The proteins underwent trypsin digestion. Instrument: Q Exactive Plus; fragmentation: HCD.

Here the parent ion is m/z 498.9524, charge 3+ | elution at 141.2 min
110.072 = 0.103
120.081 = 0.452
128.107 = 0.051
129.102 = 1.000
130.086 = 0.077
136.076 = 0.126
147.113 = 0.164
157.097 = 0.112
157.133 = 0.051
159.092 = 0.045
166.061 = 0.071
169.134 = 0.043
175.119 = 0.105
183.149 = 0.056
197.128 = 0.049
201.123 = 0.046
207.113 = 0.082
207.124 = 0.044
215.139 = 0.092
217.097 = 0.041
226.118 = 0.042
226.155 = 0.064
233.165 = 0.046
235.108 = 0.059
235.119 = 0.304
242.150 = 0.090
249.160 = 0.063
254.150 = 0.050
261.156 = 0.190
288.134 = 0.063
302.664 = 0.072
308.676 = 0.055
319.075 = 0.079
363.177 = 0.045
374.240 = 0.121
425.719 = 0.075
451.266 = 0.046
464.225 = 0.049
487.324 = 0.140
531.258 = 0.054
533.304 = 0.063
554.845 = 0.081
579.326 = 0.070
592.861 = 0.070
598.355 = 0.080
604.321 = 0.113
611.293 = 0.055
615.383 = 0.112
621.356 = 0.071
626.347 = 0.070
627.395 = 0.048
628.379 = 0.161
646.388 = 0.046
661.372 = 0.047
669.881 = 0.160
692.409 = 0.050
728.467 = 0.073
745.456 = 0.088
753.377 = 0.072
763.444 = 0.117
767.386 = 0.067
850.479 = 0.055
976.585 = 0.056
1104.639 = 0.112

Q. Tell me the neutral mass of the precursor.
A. Neutral mass = 3 × (m/z − 1.00728) = 1493.835 Da.

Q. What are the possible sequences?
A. GVPHQTFLQILNK, probability 99%

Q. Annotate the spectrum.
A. imm. H 110.072 | imm. F 120.081 | a2+ 129.102 | y1-NH3+ 130.086 | y1+ 147.113 | b2+ 157.097 | VP-CO internal 169.134 | VP internal 197.128 | PH-CO internal 207.124 | a3+ 226.155 | PH internal 235.119 | LQ internal 242.150 | b3+ 254.150 | y2+ 261.156 | PHQ internal 363.177 | y3+ 374.240 | PHQT internal 464.225 | y4+ 487.324 | y5-NH3+ 598.355 | PHQTF internal 611.293 | y5+ 615.383 | y10++ 621.356 | y11-NH3++ 661.372 | y11++ 669.881 | y6+ 728.467 | b7+ 767.386 | y8+ 976.585 | y9+ 1104.639